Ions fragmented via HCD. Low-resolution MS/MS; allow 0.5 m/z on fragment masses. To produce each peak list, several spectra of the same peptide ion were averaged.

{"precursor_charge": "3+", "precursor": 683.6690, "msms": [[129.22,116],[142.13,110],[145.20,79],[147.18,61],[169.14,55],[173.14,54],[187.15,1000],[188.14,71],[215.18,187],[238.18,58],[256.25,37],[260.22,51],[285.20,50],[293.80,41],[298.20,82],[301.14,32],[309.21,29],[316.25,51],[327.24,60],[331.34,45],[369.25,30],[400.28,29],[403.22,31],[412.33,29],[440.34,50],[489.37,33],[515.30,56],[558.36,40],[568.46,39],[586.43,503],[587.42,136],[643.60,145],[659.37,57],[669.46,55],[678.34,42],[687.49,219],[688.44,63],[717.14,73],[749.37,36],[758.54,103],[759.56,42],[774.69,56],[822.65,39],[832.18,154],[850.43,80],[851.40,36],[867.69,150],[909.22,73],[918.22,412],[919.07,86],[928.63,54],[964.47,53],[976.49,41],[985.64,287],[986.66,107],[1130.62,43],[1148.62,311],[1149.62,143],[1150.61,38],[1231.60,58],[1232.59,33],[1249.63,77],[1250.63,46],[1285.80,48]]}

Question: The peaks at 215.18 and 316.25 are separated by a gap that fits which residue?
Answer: The gap is 101.07, which matches threonine (T), residue mass 101.05.

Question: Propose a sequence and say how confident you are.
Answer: DVTADDFHYGGLATPGTALK - confident, 99%

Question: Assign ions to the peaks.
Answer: 129.22 (y(1)-H2O); 147.18 (y(1)); 187.15 (a(2)); 215.18 (b(2)); 260.22 (y(2)); 293.80 (y(6)^2); 298.20 (b(3)-H2O); 316.25 (b(3)); 331.34 (y(3)); 369.25 (b(4)-H2O); 489.37 (y(5)); 568.46 (y(6)-H2O); 586.43 (y(6)); 587.42 (y(6) isotope); 643.60 (y(13)^2); 669.46 (y(7)-H2O); 687.49 (y(7)); 688.44 (y(7) isotope); 717.14 (y(14)^2); 758.54 (y(8)); 759.56 (y(8) isotope); 774.69 (y(15)^2); 832.18 (y(16)^2); 867.69 (y(17)^2); 918.22 (y(18)^2); 928.63 (y(10)); 985.64 (y(11)); 986.66 (y(11) isotope); 1148.62 (y(12)); 1149.62 (y(12) isotope); 1285.80 (y(13))

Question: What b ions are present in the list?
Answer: b2 and b3.

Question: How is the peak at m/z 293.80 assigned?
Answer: m/z 293.80: y(6)^2, the last 6 residues (PGTALK), charge 2+.